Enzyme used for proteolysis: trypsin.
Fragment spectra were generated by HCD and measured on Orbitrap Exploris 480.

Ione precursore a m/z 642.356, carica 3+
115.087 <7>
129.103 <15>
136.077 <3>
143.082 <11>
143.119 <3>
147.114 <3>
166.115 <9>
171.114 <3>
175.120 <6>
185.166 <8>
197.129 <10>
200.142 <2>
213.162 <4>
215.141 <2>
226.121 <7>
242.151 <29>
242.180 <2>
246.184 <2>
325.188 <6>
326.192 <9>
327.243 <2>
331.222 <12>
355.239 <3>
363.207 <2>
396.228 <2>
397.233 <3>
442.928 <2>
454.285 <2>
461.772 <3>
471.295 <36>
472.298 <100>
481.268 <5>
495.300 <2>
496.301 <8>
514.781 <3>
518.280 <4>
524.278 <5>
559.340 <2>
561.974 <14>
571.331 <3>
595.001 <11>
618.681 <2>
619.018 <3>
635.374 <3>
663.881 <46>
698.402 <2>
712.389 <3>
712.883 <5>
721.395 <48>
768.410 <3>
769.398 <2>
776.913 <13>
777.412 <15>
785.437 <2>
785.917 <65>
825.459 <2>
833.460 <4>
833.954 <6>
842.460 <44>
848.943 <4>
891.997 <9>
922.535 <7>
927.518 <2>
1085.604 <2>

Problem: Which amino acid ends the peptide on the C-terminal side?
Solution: That is arginine (R).

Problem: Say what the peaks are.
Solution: 175.12 (y1 +R); 331.22 (y2 +R); 166.12 (y2++); 559.34 (y4 +LD); 785.44 (y6 +PE); 927.52 (y8 +AA); 514.78 (y9++ +T); 571.33 (y10++ +I); 635.37 (y11++ +K); 663.88 (y12++ +G); 721.40 (y13++ +N[Deamidated]); 785.92 (y14++ +E); 842.46 (y15++ +I); 561.97 (y15+++); 892.00 (y16++ +V); 595.00 (y16+++); 618.68 (y17+++ +A); 143.08 (b2 +AA); 242.15 (b3 +V); 355.24 (b4 +I); 768.41 (y6-NH3); 712.39 (y13-H2O++); 712.88 (y13-NH3++); 776.91 (y14-H2O++); 777.41 (y14-NH3++); 833.46 (y15-H2O++); 833.95 (y15-NH3++); 115.09 (a2); 327.24 (a4); 143.12 (AV-CO internal); 171.11 (AV internal); 185.17 (VI-CO internal); 197.13 (IT-H2O internal); 213.16 (VI internal); 215.14 (IT internal); 619.02 (y17+++ iso1)

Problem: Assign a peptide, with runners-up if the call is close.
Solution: AAVIEN[Deamidated]GKITAAPELDRR [99%]